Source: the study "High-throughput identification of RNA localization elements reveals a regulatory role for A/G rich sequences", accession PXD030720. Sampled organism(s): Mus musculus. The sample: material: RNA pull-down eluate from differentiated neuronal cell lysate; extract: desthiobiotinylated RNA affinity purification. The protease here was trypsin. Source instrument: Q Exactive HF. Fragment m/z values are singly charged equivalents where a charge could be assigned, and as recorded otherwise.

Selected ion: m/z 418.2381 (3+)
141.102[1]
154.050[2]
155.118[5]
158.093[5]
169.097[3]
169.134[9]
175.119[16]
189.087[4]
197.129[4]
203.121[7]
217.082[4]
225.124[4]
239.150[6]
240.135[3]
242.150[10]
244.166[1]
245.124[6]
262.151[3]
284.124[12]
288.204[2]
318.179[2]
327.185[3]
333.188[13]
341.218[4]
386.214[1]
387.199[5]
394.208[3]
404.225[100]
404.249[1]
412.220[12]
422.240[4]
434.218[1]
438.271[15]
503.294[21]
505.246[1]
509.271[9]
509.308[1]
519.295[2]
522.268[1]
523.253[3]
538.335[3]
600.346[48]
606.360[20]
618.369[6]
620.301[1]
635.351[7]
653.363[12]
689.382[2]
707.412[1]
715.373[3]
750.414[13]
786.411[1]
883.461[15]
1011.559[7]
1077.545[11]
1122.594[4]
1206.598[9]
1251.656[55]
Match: LQKPADPVAASR
Estimated probability: 0.99
Close rivals: nothing close
Modifications: none; Chemical formula: C54H93N17O17; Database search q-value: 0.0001; Protein: Zinc finger CCCH domain-containing protein 4 (Zc3h4, Q6ZPZ3); Location: 1083-1094; Protein's organism: Mus musculus
Matched peaks: y4+ at 404.225, y6+ at 600.346, y5+ at 503.294, y1+ at 175.119, y9+ at 883.461, y3+ at 333.188, b7+ at 750.414, PAD internal at 284.124, KPAD internal at 412.220, b6+ at 653.363, b2+ at 242.150, PV-CO internal at 169.134, b6-H2O+ at 635.351, y10+ at 1011.559, y2-NH3+ at 245.124, y4-NH3+ at 387.199, y1-NH3+ at 158.093, y11-NH3+ at 1122.594, PV internal at 197.129, b2-NH3+ at 225.124, b5+ at 538.335, y7+ at 715.373, b6++ at 327.185, PA internal at 169.097, y2+ at 262.151, b6-H2O++ at 318.179, y4-H2O+ at 386.214, PA-CO internal at 141.102, y8+ at 786.411